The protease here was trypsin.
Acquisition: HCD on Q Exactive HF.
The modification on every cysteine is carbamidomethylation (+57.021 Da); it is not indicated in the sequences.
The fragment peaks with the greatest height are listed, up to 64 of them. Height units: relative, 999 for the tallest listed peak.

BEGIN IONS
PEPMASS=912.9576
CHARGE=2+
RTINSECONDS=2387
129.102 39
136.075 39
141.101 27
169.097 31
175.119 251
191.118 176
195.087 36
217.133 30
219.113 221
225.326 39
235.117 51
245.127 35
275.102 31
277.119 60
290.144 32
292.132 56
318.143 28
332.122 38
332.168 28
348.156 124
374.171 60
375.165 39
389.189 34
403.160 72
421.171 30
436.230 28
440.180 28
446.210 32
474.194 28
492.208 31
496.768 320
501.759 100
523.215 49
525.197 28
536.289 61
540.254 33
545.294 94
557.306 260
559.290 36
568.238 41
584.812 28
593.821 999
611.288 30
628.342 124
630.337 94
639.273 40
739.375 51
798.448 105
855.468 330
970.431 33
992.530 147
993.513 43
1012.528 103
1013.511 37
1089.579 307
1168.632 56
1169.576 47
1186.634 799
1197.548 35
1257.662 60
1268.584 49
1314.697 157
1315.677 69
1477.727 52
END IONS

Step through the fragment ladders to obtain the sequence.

At charge 2+, a precursor m/z of 912.9576 gives a neutral mass of 1823.901 Da.

Reading the y ions from the C-terminus, with water plus a proton (19.018) as the start:
y1 175.119: +156.101 = R
y2 290.144: +115.025 = D
y? 557.306: +267.162 = residues not identified by this step
y? 628.342: +71.036 = A
y? 798.448: +170.106 = a gap that may be A + V, or G + L/I (this step gives no order)
y? 855.468: +57.020 = G
y? 992.530: +137.062 = H
y? 1089.579: +97.049 = P
y? 1186.634: +97.055 = P
y? 1257.662: +71.028 = A
y? 1314.697: +57.035 = G
MH+ - last y ion: 510.21 = residues not identified by this step

b series, read from the N-terminus, beginning at a proton (1.007):
b2 219.113: +218.106 = a gap that may be A + F (this step gives no order)
b3 348.156: +129.043 = E
b5 568.238: +220.082 = a gap that may be G + Y (this step gives no order)
b6 639.273: +71.035 = A

From b 348.156, y 1314.697 and the neutral mass: 163.06 = Y

Combined: [218.106]EYGAPPHG[170.106]A[267.162]DR. These steps give only the mass of each gap.

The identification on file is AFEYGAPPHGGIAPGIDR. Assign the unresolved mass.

218.106 = AF (calculated 218.106)
170.106 = GI (calculated 170.106)
267.162 = PGI (calculated 267.158)
Total: 1823.895 Da calculated, 1823.901 Da from the precursor.

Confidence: 99%
Fragment ions: {"imm Y": 136.075, "int AP-CO": 141.101, "int AP": 169.097, "y1": 175.119, "a2": 191.118, "int HG": 195.087, "b2": 219.113, "int PH": 235.117, "int FE": 277.119, "y2": 290.144, "int YGA": 292.132, "b3": 348.156, "int EYGA": 421.171, "int FEY": 440.180, "y10++": 496.768, "y11-H2O++": 536.289, "y11++": 545.294, "y5": 557.306, "b5": 568.238, "y12-H2O++": 584.812, "y12++": 593.821, "y6": 628.342, "b6": 639.273, "y15++": 739.375, "y8": 798.448, "y9": 855.468, "y10": 992.530, "y11": 1089.579, "y12-H2O": 1168.632, "y12": 1186.634, "y13": 1257.662, "y14": 1314.697}